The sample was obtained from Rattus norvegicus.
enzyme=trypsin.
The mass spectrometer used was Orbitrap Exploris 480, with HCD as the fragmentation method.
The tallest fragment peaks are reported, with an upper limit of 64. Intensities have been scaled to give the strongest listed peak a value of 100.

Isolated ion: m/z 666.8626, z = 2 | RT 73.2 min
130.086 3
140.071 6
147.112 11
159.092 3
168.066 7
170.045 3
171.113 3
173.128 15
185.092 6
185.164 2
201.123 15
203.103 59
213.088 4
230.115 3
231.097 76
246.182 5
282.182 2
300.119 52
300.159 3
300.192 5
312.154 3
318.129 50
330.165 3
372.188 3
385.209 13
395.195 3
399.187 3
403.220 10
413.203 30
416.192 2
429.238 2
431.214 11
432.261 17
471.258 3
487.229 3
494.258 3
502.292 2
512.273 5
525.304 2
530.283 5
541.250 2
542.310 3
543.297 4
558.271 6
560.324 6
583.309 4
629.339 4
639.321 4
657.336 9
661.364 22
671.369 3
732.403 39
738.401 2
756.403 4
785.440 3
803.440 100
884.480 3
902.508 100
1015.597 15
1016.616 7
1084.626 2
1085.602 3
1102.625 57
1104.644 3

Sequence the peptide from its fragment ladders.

The precursor at m/z 666.8626 with charge 2+ has a neutral mass of 1331.711 Da.

In the y series, reading runs from the C-terminus and begins at water plus a proton (19.018):
y1 147.112: +128.094 = K
y2 246.182: +99.070 = V
y3 432.261: +186.079 = W
y4 560.324: +128.063 = Q
y5 661.364: +101.040 = T
y6 732.403: +71.039 = A
y7 803.440: +71.037 = A
y8 902.508: +99.068 = V
y9 1015.597: +113.089 = L/I
y10 1102.625: +87.028 = S
From the final y ion to the whole peptide (MH+): 230.09 = a gap that fits E + T, or M + V (order open)

From the N-terminus, the b series, with one proton (1.007) as its origin:
b2 231.097: +230.090 = a gap that fits E + T, or M + V (order open)
b3 318.129: +87.032 = S
b4 431.214: +113.085 = L/I
b5 530.283: +99.069 = V

Together the steps give [230.090 Da]SLVAATQWVK, with each open stretch written as its mass. Any L could be I.

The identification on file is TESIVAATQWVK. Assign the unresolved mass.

TE accounts for the 230.090 gap (calc. 230.090).
Whole peptide: calculated 1331.709 Da, measured 1331.711.

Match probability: 0.99
Peak annotations: 147.11 y1 | 246.18 y2 | 432.26 y3 | 560.32 y4 | 661.36 y5 | 732.40 y6 | 803.44 y7 | 902.51 y8 | 1015.60 y9 | 1102.63 y10 | 231.10 b2 | 318.13 b3 | 431.21 b4 | 530.28 b5 | 130.09 y1-NH3 | 542.31 y4-H2O | 543.30 y4-NH3 | 1085.60 y10-NH3 | 213.09 b2-H2O | 300.12 b3-H2O | 413.20 b4-H2O | 512.27 b5-H2O | 583.31 b6-H2O | 203.10 a2 | 403.22 a4 | 171.11 int. VA | 173.13 int. SI-CO | 201.12 int. SI | 230.12 int. TQ | 282.18 int. SIV-H2O | 300.19 int. SIV | 312.15 int. ESI-H2O | 330.17 int. ESI | 372.19 int. AATQ | 416.19 int. TQW | 429.24 int. ESIV | 487.23 int. ATQW | 159.09 immonium W